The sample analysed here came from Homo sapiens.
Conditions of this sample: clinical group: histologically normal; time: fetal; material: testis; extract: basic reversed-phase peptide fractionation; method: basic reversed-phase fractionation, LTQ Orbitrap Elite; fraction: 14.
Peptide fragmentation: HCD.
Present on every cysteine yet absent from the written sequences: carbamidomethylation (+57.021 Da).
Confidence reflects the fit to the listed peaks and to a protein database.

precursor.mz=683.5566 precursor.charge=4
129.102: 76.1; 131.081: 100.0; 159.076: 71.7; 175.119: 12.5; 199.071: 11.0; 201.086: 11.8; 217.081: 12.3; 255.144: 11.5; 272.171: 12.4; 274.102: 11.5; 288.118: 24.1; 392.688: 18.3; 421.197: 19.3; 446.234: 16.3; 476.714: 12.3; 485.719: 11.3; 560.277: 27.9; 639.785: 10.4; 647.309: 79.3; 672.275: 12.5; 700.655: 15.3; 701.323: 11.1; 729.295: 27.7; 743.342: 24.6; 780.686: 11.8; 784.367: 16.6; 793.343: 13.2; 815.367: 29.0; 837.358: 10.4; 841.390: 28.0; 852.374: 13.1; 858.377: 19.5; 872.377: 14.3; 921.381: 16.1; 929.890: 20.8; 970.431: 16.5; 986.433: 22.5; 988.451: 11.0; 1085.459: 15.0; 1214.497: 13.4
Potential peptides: {"SAESEGAKIDASKNEEDEGHSNSSPR": 0.99}
PTMs: none
Chemical formula: C107H171N35O49
Explained intensity: 85%
Protein's organism: Homo sapiens
Neutral mass: 2730.197 Da
Fragment ions: y1 at 175.119 | y2 at 272.171 | y4 at 446.234 | y5 at 560.277 | y6 at 647.309 | y7 at 784.367 | y7++ at 392.688 | y8 at 841.390 | y8++ at 421.197 | y9 at 970.431 | y9++ at 485.719 | y10 at 1085.459 | y11 at 1214.497 | y12++ at 672.275 | y13++ at 729.295 | y14++ at 793.343 | y16++ at 872.377 | y17++ at 929.890 | y18++ at 986.433 | y19+++ at 700.655 | y21+++ at 743.342 | y23+++ at 815.367 | y24+++ at 858.377 | b2 at 159.076 | b3 at 288.118 | b10 at 988.451 | y2-NH3 at 255.144 | y9-H2O++ at 476.714 | y17-NH3++ at 921.381 | a2 at 131.081 | internal ES-H2O at 199.071 | internal AE at 201.086 | internal ES at 217.081 | internal SEG at 274.102